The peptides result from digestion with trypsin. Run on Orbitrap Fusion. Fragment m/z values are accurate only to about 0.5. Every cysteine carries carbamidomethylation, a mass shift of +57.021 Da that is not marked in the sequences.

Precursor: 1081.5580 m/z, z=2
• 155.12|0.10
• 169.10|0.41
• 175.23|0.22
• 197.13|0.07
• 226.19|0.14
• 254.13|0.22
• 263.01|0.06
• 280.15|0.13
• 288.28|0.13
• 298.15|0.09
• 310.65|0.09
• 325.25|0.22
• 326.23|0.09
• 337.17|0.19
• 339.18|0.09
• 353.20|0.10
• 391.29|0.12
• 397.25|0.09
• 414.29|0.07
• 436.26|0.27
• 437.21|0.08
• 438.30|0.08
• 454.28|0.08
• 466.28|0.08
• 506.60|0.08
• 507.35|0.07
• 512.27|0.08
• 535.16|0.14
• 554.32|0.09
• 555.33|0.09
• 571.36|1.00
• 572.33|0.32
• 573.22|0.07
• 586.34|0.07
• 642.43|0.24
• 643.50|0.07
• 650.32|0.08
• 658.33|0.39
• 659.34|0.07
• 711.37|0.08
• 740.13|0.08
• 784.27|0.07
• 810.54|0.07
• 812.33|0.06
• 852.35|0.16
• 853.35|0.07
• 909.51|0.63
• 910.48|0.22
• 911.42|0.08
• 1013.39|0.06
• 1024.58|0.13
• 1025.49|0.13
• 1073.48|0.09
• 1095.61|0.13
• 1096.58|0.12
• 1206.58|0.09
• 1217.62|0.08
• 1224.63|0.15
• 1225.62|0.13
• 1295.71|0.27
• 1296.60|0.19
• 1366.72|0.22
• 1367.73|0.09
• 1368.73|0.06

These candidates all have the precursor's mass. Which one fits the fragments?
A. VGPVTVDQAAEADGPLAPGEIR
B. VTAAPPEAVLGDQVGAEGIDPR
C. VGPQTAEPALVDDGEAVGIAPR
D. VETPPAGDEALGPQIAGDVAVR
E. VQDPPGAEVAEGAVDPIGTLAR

Best fit: A
The b and y ion matches total 14 for A, 2 for B, 5 for C, 3 for D and 4 for E.

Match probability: 99%
Ions assigned: 175.23 y1, 226.19 a3, 254.13 b3, 288.28 y2, 325.25 a4, 353.20 b4, 436.26 b5-H2O, 437.21 b5-H2O isotope, 454.28 b5, 554.32 y5-NH3, 571.36 y5, 572.33 y5 isotope, 642.43 y6, 643.50 y6 isotope, 650.32 b7-H2O, 909.51 y9, 910.48 y9 isotope, 1024.58 y10, 1095.61 y11, 1224.63 y12, 1225.62 y12 isotope, 1295.71 y13, 1296.60 y13 isotope, 1366.72 y14, 1367.73 y14 isotope